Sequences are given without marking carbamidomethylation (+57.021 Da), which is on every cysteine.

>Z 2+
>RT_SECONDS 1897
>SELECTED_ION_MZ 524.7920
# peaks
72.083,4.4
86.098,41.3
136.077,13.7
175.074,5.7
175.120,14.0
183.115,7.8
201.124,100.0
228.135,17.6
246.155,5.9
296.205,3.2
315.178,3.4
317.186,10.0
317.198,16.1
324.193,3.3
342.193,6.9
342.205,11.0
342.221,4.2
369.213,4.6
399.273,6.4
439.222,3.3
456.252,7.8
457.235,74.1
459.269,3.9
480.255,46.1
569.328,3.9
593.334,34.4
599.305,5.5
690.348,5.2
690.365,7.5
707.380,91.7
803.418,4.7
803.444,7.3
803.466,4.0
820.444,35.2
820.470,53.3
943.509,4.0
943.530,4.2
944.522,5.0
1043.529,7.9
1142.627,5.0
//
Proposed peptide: DLLNLYAAR (confident)
Mass error: -1.8 ppm | Matched intensity: 70% | Organism: Streptomyces globisporus | Stretches of unproven order: D1-L2
Marked peaks: imm L/I at 86.098, imm Y at 136.077, y1 at 175.120, a2 at 201.124, LN internal at 228.135, y2 at 246.155, y3 at 317.198, b3-H2O at 324.193, b3 at 342.205, b4-NH3 at 439.222, b4 at 456.252, y4 at 480.255, b5 at 569.328, y5 at 593.334, y6-NH3 at 690.365, y6 at 707.380, b7 at 803.418, y7-NH3 at 803.444, y7 at 820.470

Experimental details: Derived from Streptomyces globisporus. Sample conditions: material: mycelium; setting: rhizosphere isolate of wild medicinal plants; medium: ISP-4 broth; time: 3 days growth; extract: intracellular proteins, tryptic digest. Enzyme: trypsin. Note that the instrument was TripleTOF 5600.